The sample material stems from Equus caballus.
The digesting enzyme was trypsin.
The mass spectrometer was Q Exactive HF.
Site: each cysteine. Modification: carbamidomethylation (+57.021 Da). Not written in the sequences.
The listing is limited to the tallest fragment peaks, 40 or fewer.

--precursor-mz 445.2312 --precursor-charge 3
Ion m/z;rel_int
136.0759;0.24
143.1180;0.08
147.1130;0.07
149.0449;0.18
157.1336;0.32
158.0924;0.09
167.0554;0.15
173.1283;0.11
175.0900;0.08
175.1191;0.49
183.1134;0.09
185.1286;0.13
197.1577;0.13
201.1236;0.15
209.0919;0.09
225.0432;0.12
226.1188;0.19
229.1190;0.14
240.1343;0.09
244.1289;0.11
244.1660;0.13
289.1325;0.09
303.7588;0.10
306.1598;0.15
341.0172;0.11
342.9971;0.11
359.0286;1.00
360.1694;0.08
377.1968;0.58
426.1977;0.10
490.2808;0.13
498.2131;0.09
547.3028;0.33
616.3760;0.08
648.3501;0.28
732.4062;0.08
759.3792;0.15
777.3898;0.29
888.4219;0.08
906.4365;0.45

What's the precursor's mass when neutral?
Evaluating 3 × (m/z − 1.00728) gives 1332.672 Da.

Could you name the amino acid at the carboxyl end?
R (arginine).

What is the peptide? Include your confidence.
LADKEETGIAMR (confidence 0.99)

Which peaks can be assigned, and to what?
a2+ at 157.1336, y1-NH3+ at 158.0924, y1+ at 175.1191, b2+ at 185.1286, int DK at 244.1289, y2-NH3+ at 289.1325, y2+ at 306.1598, y3-NH3+ at 360.1694, y3+ at 377.1968, y4+ at 490.2808, y5+ at 547.3028, y6+ at 648.3501, y7-H2O+ at 759.3792, y7+ at 777.3898, y8-H2O+ at 888.4219, y8+ at 906.4365

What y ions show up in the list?
y1, y2, y3, y4, y5, y6, y7 and y8.

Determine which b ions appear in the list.
b2.

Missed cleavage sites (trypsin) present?
Yes, 1; the enzyme did not cut after K4.